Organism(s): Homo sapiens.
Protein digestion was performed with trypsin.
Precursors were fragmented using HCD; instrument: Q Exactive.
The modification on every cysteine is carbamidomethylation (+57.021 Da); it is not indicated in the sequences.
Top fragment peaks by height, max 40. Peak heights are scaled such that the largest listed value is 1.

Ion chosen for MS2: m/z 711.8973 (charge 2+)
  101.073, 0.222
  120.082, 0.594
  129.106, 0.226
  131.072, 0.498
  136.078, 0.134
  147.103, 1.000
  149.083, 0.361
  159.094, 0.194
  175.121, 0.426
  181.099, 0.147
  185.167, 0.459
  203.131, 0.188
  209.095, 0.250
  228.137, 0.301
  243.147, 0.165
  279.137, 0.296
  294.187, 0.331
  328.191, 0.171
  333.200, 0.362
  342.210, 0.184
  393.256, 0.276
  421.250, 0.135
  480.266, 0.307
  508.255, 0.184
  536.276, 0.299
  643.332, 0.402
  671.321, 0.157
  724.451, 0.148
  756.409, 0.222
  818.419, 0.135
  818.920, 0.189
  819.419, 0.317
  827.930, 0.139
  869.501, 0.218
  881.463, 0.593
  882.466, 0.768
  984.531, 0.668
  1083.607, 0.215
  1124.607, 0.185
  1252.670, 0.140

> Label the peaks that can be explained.
984.531: y7, 120.082: imm F, 643.332: y4, 333.200: y2, 480.266: y3, 536.276: b5-H2O, 209.095: b2-H2O, 869.501: y6, 1083.607: y8, 159.094: imm W, 328.191: int(LVD), 421.250: b4-H2O, 136.078: imm Y

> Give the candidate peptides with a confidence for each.
- EPLVDLIYFWK (99%)

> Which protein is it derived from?
LIM and cysteine-rich domains protein 1 (LMCD1, Q9NZU5), residues 280 to 290.

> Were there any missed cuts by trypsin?
Missed sites: 0.